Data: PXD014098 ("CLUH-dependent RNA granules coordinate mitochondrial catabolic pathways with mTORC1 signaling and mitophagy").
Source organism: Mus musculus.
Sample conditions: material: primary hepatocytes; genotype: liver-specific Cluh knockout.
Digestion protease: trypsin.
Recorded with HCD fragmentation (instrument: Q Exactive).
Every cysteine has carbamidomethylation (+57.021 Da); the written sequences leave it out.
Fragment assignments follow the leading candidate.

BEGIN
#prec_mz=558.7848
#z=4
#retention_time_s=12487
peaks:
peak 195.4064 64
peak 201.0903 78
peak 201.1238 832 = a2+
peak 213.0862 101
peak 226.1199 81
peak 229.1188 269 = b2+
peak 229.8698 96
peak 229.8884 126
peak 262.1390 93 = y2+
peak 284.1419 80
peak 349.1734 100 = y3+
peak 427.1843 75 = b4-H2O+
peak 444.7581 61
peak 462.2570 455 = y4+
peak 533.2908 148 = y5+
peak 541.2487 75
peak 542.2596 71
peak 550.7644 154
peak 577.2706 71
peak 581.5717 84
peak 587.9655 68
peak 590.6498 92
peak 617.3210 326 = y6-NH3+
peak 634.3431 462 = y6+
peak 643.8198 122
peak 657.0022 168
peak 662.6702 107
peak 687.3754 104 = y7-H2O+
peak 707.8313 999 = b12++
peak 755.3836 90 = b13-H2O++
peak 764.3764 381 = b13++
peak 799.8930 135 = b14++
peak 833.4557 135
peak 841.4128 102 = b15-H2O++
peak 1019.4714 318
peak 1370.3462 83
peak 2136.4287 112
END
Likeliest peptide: DLESLFHRSEAELATALSDK
Certainty: good, 90%
Mods: none
Elemental formula: C96H154N26O35
Calculated monoisotopic mass: 2231.1070 Da
Precursor error: +1.4 ppm
Intensity explained: 66%
Protein: Lamin-B2 (Lmnb2, P21619)
Organism: Mus musculus
Observed mass: 2231.110 Da